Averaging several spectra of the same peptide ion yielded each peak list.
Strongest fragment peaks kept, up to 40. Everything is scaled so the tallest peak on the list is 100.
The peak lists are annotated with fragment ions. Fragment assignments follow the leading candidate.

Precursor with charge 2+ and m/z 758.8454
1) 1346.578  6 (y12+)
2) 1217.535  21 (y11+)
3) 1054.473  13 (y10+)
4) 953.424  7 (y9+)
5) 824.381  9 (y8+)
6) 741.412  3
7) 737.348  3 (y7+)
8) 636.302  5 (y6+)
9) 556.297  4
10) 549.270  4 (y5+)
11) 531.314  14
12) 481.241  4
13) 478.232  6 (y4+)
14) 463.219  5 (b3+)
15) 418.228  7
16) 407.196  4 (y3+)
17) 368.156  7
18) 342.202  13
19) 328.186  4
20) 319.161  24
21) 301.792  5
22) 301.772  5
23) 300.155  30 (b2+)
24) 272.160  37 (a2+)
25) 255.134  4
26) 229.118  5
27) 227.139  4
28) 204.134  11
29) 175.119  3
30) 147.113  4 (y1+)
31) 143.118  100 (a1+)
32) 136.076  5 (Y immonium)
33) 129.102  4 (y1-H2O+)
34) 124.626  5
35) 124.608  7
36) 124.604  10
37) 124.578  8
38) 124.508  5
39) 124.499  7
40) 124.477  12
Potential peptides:
  [Carbamidomethyl]-IEYTESTSAAMEK (prob. 0.85)
  IE[Carbamidomethyl]YTESTSAAMEK (prob. 0.15)
Modifications: carbamidomethylation on the N-terminus; Formula: C63H101N15O26S; Monoisotopic mass: 1515.6763 Da; Matched intensity: 61%; Protein match: Bifunctional chorismate mutase/prephenate dehydratase (pheA, P0A9J8); Position in protein: 228-240; Order not shown by the fragments: M11-E12

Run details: Sampled organism(s): Escherichia coli. Fragmentation by HCD.